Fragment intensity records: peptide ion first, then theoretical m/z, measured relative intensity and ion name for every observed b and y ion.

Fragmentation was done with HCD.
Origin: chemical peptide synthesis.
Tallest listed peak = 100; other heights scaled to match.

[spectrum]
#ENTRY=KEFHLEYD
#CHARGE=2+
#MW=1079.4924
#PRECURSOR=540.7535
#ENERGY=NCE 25
> 134.045=14% (y1)
> 258.145=2% (b2)
> 271.640=1% (b4²⁺)
> 297.108=82% (y2)
> 328.182=4% (b5²⁺)
> 392.703=47% (b6²⁺)
> 405.213=6% (b3)
> 426.151=8% (y3)
> 474.235=100% (b7²⁺)
> 539.235=6% (y4)
> 542.272=22% (b4)
> 655.356=18% (b5)
> 676.294=6% (y5)
> 784.399=43% (b6)
> 823.362=4% (y6)
> 947.462=4% (b7)
> 952.405=7% (y7)

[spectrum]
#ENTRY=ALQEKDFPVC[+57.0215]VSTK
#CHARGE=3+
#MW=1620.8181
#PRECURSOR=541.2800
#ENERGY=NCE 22
> 147.113=2% (y1)
> 185.128=29% (b2)
> 248.160=1% (y2)
> 297.649=7% (y5²⁺)
> 313.187=5% (b3)
> 335.193=4% (y3)
> 343.179=1% (b6²⁺)
> 395.710=51% (y7²⁺)
> 416.714=6% (b7²⁺)
> 434.261=7% (y4)
> 442.230=2% (b4)
> 465.240=26% (b8²⁺)
> 469.244=4% (y8²⁺)
> 514.774=6% (b9²⁺)
> 570.325=1% (b5)
> 590.805=6% (y10²⁺)
> 594.292=45% (y5)
> 594.790=2% (b10²⁺)
> 655.326=29% (y11²⁺)
> 685.352=10% (b6)
> 693.360=21% (y6)
> 719.356=100% (y12²⁺)
> 775.898=4% (y13²⁺)
> 790.413=26% (y7)
> 832.420=32% (b7)
> 937.481=2% (y8)
> 1028.541=3% (b9)
> 1052.508=2% (y9)

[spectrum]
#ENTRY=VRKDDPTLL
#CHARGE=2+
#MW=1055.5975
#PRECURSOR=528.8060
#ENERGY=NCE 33
> 132.102=17% (y1)
> 245.186=34% (y2)
> 256.177=4% (b2)
> 307.666=10% (b5²⁺)
> 356.193=6% (b6²⁺)
> 406.717=52% (b7²⁺)
> 443.286=11% (y4)
> 463.259=43% (b8²⁺)
> 499.299=10% (b4)
> 614.326=100% (b5)
> 711.378=8% (b6)
> 812.426=46% (b7)
> 925.510=14% (b8)

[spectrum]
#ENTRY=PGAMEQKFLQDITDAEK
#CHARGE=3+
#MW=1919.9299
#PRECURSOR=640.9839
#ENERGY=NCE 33
> 147.113=95% (y1)
> 155.081=70% (b2)
> 226.119=100% (b3)
> 347.193=43% (y3)
> 357.159=28% (b4)
> 445.215=19% (b8²⁺)
> 462.219=22% (y4)
> 486.202=33% (b5)
> 501.758=17% (b9²⁺)
> 563.267=44% (y5)
> 623.300=49% (b11²⁺)
> 654.346=13% (y11²⁺)
> 676.351=40% (y6)
> 718.375=22% (y12²⁺)
> 742.355=42% (b7)
> 782.896=18% (y13²⁺)
> 791.378=66% (y7)
> 848.417=53% (y14²⁺)
> 883.935=29% (y15²⁺)
> 889.424=16% (b8)
> 912.446=85% (y16²⁺)
> 919.437=39% (y8)
> 1032.521=46% (y9)
> 1179.589=34% (y10)

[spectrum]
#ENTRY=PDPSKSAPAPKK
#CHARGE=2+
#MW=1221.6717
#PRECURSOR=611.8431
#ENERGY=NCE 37
> 147.113=12% (y1)
> 213.087=51% (b2)
> 372.261=47% (y3)
> 457.277=10% (y9²⁺)
> 505.803=100% (y10²⁺)
> 540.350=35% (y5)
> 563.317=14% (y11²⁺)
> 611.388=25% (y6)
> 698.420=35% (y7)
> 826.515=12% (y8)
> 913.547=30% (y9)
> 1010.599=50% (y10)

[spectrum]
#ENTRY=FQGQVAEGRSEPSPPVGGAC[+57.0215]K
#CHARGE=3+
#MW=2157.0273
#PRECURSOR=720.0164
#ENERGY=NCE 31
> 147.113=5% (y1)
> 276.134=34% (b2)
> 307.143=6% (y2)
> 333.156=7% (b3)
> 344.676=4% (y7²⁺)
> 393.202=21% (y8²⁺)
> 461.214=5% (b4)
> 492.223=10% (y5)
> 595.283=3% (b11²⁺)
> 688.345=11% (y7)
> 699.843=15% (y14²⁺)
> 764.365=6% (y15²⁺)
> 785.397=18% (y8)
> 799.883=37% (y16²⁺)
> 849.417=34% (y17²⁺)
> 913.447=10% (y18²⁺)
> 941.957=100% (y19²⁺)
> 969.482=9% (y10)
> 1098.525=6% (y11)